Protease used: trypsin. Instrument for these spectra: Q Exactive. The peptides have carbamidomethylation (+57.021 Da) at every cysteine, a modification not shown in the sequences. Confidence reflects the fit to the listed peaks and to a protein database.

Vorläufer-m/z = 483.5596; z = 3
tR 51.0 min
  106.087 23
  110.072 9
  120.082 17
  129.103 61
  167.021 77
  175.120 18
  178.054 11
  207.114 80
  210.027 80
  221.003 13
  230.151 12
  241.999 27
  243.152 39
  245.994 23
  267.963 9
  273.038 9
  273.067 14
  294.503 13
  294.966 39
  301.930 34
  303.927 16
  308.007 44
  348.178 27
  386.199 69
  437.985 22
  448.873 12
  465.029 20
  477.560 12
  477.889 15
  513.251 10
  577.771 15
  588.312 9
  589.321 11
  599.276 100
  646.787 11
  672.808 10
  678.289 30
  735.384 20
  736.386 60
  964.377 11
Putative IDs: {"SFGDRDGGGDRGPR": "60%", "none of these": "40%"}
What each peak is:
- 175.120: y1
- 243.152: y4++
- 386.199: y8++
- 678.289: b6
- 964.377: b10
- 513.251: y10-NH3++
- 599.276: y12-NH3++
- 672.808: y13-NH3++
- 207.114: a2
- 477.560: parent-H2O+++
- 477.889: parent-NH3+++
- 120.082: immonium F